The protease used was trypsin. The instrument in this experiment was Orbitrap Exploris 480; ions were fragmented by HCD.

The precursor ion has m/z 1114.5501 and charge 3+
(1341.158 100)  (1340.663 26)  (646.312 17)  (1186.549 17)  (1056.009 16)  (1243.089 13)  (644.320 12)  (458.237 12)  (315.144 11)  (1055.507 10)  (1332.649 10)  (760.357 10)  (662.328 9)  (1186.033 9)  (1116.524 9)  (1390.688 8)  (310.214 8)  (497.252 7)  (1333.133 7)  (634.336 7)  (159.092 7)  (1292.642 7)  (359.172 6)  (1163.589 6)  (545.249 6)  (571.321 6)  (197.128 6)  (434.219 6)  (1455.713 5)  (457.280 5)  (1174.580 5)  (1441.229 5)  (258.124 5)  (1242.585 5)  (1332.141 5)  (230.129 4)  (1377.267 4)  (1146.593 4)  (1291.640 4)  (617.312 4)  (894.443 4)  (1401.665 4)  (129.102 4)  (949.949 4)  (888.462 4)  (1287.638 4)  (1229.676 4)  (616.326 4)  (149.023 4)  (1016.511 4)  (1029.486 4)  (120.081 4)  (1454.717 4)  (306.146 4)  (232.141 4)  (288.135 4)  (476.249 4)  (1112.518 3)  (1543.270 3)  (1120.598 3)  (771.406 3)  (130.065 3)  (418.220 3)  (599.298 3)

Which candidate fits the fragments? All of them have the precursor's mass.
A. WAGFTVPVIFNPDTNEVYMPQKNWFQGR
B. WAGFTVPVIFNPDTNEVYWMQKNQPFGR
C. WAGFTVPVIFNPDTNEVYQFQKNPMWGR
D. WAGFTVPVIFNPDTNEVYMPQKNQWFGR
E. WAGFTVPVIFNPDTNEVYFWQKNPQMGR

C
Counting the matched b and y ions gives 12 for A, 12 for B, 17 for C, 12 for D and 12 for E.

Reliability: almost certain
Fragment annotation:
120.081	imm. F
159.092	imm. W
230.129	a2
232.141	y2
258.124	b2
288.135	internal-GFT-18
306.146	internal-GFT
310.214	internal-PVI
315.144	b3
359.172	internal-FNP
418.220	y3
457.280	internal-PVIF
545.249	b5-18
571.321	internal-PVIFN
634.336	a6
644.320	b6-18
646.312	y5
662.328	b6
760.357	y6
888.462	y7
1016.511	y8
1055.507	y17^2
1056.009	y17^2 M+1
1112.518	y18^2
1163.589	y9
1186.033	y19^2
1242.585	y20^2
1243.089	y20^2 M+1
1291.640	y10
1292.642	y10 M+1
1332.141	y22-17^2
1332.649	y22-17^2 M+1
1340.663	y22^2
1454.717	y11
1455.713	y11 M+1